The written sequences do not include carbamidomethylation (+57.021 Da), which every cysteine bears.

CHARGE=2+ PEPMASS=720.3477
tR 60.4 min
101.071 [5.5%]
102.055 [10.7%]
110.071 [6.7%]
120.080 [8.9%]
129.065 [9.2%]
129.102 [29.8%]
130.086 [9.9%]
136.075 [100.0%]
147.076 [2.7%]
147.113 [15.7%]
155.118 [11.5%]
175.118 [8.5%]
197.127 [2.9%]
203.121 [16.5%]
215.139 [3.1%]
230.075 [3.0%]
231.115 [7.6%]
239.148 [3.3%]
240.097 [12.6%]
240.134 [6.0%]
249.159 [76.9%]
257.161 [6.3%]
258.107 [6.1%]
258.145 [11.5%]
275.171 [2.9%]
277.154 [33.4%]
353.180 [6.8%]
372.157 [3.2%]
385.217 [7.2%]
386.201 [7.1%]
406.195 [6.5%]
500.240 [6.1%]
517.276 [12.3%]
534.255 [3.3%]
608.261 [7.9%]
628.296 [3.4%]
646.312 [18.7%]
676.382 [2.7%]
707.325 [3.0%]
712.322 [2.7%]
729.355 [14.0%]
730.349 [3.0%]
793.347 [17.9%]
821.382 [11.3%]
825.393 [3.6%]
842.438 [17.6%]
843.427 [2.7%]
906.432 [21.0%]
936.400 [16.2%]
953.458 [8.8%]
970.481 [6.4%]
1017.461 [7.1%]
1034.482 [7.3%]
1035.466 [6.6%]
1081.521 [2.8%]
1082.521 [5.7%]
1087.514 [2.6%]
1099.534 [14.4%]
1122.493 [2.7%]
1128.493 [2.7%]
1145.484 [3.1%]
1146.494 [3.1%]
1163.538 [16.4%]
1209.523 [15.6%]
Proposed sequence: YLEQLM(ox)ENQQK, 99%
Modified residues: oxidation on M6; Molecular formula: C61H98N16O22S; Monoisotopic mass: 1438.6762 Da; Intensity explained: 71%; Bond coverage: 8 of 10; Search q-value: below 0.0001; Protein's organism: Mytilus edulis; Observed mass: 1438.681 Da; Order taken from the database: Y1-L2, N8-Q9
Fragment matches: 147.11 y1 +K, 275.17 y2 +Q, 517.28 y4 +NQ, 646.31 y5 +E, 793.35 y6 +M(ox), 906.43 y7 +L, 1034.48 y8 +Q, 1163.54 y9 +E, 277.15 b2 +YL, 406.20 b3 +E, 534.26 b4 +Q, 129.10 y1-H2O, 130.09 y1-NH3, 257.16 y2-H2O, 258.15 y2-NH3, 385.22 y3-H2O, 386.20 y3-NH3, 500.24 y4-NH3, 628.30 y5-H2O, 729.36 y6-CH4SO, 842.44 y7-CH4SO, 1017.46 y8-NH3, 1099.53 y9-CH4SO, 1146.49 y9-NH3, 249.16 a2, 240.10 internal-EQ-H2O, 258.11 internal-EQ, 101.07 immonium Q, 102.06 immonium E, 136.08 immonium Y
Looks chimeric with: VMSSVDNVCCIR/2 at m/z 720.32, with 175.12 y1, 231.12 b2, 608.26 y4, 936.40 y7, 1035.47 y8, 1122.49 y9

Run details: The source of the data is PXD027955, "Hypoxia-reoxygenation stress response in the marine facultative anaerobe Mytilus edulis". Species: Mytilus edulis. Conditions of this sample: material: digestive gland mitochondria; extract: phosphoprotein enrichment; treatment: hypoxia-reoxygenation (10 min anoxia, 15 min reoxygenation). Digested with trypsin. MS/MS acquired on Q Exactive.